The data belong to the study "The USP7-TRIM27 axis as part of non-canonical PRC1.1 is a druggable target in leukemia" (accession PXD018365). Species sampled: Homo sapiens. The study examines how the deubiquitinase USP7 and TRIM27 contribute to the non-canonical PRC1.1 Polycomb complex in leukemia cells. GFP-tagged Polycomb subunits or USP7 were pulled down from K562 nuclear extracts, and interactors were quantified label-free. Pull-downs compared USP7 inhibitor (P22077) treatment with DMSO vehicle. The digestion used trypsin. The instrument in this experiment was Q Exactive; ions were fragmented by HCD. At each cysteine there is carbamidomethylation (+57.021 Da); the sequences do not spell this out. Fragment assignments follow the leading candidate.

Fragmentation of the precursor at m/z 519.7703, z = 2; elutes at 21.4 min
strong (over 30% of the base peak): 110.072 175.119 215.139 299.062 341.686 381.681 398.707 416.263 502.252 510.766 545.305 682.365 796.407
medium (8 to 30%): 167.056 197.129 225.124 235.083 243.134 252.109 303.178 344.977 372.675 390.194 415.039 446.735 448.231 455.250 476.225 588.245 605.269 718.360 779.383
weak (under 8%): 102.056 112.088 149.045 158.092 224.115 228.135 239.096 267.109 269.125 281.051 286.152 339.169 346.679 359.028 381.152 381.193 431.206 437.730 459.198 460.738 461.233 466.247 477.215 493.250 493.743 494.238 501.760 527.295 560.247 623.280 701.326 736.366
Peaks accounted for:
ion	m/z
y1 +R	175.12
y2 +Q	303.18
y3 +I	416.26
y4 +E	545.31
y5 +H	682.37
y5++	341.69
y6 +N	796.41
y6++	398.71
y7++ +L	455.25
b2 +EL	243.13
b4 +NH	494.24
b5 +E	623.28
b6 +I	736.37
y1-NH3	158.09
y2-NH3	286.15
y4-H2O	527.30
y6-NH3	779.38
y6-NH3++	390.19
y7-NH3++	446.74
b2-H2O	225.12
b3-H2O	339.17
b4-H2O	476.23
b4-NH3	477.22
b5-H2O	605.27
b6-H2O	718.36
a1	102.06
a2	215.14
precursor-H2O++	510.77
NH-CO internal	224.12
LN internal	228.14
NH internal	252.11
HE internal	267.11
NHE internal	381.15
imm H	110.07
imm R-NH3	112.09
Peptide: ELNHEIQR (confidence 99%)
Theoretical neutral mass: 1037.5254 Da
Precursor error: +0.6 ppm
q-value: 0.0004
Species: Homo sapiens
Measured neutral mass: 1037.526 Da